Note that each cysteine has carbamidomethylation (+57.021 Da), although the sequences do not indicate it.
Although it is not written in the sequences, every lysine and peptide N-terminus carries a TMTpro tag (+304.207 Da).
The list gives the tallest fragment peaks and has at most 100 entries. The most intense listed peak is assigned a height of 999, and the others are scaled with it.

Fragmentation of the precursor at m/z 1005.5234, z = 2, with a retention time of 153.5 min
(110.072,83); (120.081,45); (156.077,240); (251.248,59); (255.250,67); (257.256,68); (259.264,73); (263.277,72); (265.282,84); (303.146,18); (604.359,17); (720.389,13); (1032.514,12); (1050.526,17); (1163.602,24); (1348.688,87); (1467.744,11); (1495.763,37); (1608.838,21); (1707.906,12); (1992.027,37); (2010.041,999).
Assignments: y1 +H (156.077), y2 +F (303.146), b3 +LAD (604.359), b7 (1050.526), b8 +L (1163.602), b10 +QG (1348.688), b11 +F (1495.763), b12 +L (1608.838), b13 +V (1707.906), b7-H2O (1032.514), prec (2010.041), H immonium (110.072), F immonium (120.081)
Peptide call: LADQCTGLQGFLVFH
How sure: 99%
Next best: none close
Formula: C85[13C]7H141N21[15N]2O25S
Calculated mass: 2009.0365 Da
Intensity explained: 77%
Cleavages seen: 8 of 14
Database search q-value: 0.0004
Neutral mass: 2009.032 Da
Termini: one end was not made by the enzyme
Order taken from the database: L1-D3, Q4-G7, Q9-G10

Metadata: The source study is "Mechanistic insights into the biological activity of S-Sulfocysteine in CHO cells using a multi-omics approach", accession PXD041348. The analysed material came from Cricetulus griseus. Sample details: run type: fraction series; strain: CHO-K1 GS; material: cells; extract: tryptic peptides, high pH reversed-phase fraction; fraction: fraction 4. Enzyme: trypsin. The experiment used timsTOF Pro as its mass spectrometer.